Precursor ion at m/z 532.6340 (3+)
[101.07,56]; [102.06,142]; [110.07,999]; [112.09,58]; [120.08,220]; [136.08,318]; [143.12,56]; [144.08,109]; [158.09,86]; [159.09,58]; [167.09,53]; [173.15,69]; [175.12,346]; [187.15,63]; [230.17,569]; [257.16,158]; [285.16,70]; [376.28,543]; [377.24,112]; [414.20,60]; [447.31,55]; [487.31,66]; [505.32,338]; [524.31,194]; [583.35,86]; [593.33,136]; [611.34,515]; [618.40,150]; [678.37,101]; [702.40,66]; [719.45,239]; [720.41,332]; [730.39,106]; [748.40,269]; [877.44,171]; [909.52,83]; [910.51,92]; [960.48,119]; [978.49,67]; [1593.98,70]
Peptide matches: {"[TMT6plex]-FFSHETLEK[TMT6plex]": "99%"}
Mods: a TMT 6/10/11-plex tag on the N-terminus and a TMT 6/10/11-plex tag on K9
Molecular formula: C69[13C]8H116N14[15N]2O20
Monoisotopic mass: 1594.8761 Da
Bond coverage: 8 of 8
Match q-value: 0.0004
Organism: Cupriavidus necator
Precursor neutral mass: 1594.880 Da
Order not shown by the fragments: none
Peak labels: 102.06 is imm E; 110.07 is imm H; 120.08 is imm F; 230.17 is cleaved tag; 376.28 is y1; 377.24 is b1; 487.31 is y2-H2O; 505.32 is y2; 524.31 is b2; 583.35 is a3; 593.33 is b3-H2O; 611.34 is b3; 618.40 is y3; 719.45 is y4; 720.41 is a4; 730.39 is b4-H2O; 748.40 is b4; 877.44 is b5; 960.48 is b6-H2O; 978.49 is b6

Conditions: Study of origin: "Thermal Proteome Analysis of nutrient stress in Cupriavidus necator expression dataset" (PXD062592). The specimen is from Cupriavidus necator H16. Conditions of this sample: strain: H16; material: cells. Protein cleavage by trypsin. Spectrometer: Q Exactive. Fragments with a clear isotope pattern were recalculated as singly charged ions.